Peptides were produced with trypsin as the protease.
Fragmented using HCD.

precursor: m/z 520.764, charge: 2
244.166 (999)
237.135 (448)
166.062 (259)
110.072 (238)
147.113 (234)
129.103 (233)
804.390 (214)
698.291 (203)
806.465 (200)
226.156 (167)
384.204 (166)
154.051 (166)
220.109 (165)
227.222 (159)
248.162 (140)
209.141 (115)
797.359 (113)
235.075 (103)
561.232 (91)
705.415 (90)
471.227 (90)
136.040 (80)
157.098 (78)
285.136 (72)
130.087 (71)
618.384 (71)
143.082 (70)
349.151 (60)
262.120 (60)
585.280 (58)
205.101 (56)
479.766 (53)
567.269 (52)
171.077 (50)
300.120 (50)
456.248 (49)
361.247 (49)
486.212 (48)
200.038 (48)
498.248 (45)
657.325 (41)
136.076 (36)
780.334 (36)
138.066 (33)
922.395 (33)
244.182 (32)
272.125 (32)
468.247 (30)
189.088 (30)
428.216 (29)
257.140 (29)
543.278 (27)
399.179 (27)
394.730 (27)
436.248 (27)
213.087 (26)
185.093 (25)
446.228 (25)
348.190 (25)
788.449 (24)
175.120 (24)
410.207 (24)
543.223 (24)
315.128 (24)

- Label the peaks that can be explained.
  147.113 y1 +K; 244.166 y2 +P; 456.248 y4 +PD; 543.278 y5 +S; 657.325 y6 +N; 804.390 y7 +F; 471.227 y8²⁺ +H; 237.135 b2 +VH; 384.204 b3 +F; 498.248 b4 +N; 585.280 b5 +S; 797.359 b7 +PD; 129.103 y1-H2O; 130.087 y1-NH3; 226.156 y2-H2O; 567.269 b5-H2O; 780.334 b7-NH3; 209.141 a2; 157.098 SP-CO internal; 185.093 SP internal; 213.087 PD internal; 257.140 HF-CO internal; 262.120 FN internal; 285.136 HF internal; 300.120 SPD internal; 349.151 FNS internal; 399.179 HFN internal; 486.212 HFNS internal; 110.072 immonium H

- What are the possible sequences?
  VHFNSPDPK
Conf.: confident, 99%
Lower-ranked matches: none found

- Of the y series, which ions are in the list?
  y1, y2, y4, y5, y6, y7 and y8.

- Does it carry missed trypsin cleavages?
  Count: 0.

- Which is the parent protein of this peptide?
  Coxsackievirus and adenovirus receptor homolog (cxadr, Q90Y50), residues 95 to 103.

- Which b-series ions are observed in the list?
  b2, b3, b4, b5 and b7.